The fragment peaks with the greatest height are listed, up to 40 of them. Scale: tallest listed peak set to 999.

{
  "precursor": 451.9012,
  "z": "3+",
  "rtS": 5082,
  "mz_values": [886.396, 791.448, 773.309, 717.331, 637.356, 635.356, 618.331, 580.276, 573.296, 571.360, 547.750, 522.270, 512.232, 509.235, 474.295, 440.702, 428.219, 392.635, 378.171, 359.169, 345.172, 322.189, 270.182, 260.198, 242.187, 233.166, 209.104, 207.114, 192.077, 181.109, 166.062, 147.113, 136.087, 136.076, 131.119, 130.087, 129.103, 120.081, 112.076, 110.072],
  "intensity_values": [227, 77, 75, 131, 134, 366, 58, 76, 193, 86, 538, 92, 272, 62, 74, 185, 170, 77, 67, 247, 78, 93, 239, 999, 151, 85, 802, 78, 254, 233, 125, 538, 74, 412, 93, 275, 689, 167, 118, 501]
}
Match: AHLEVHYQ[Deamidated]DLK
P(correct): 0.65
Lower-ranked matches: something else (confidence 0.35)
Measured neutral mass: 1352.682 Da
Annotated peaks: 147.11 [y1 +K]; 260.20 [y2 +L]; 573.30 [y9(2+)]; 428.22 [y10(3+) +H]; 209.10 [b2 +AH]; 322.19 [b3 +L]; 547.75 [b9(2+)]; 129.10 [y1-18]; 130.09 [y1-17]; 242.19 [y2-18]; 181.11 [a2]; 110.07 [Imm-H]; 136.08 [Imm-Y]

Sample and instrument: Sample species: Caenorhabditis elegans. Sample details: fraction: gel slice 7. Digestion enzyme: trypsin. MS/MS on Q Exactive, fragmentation by HCD.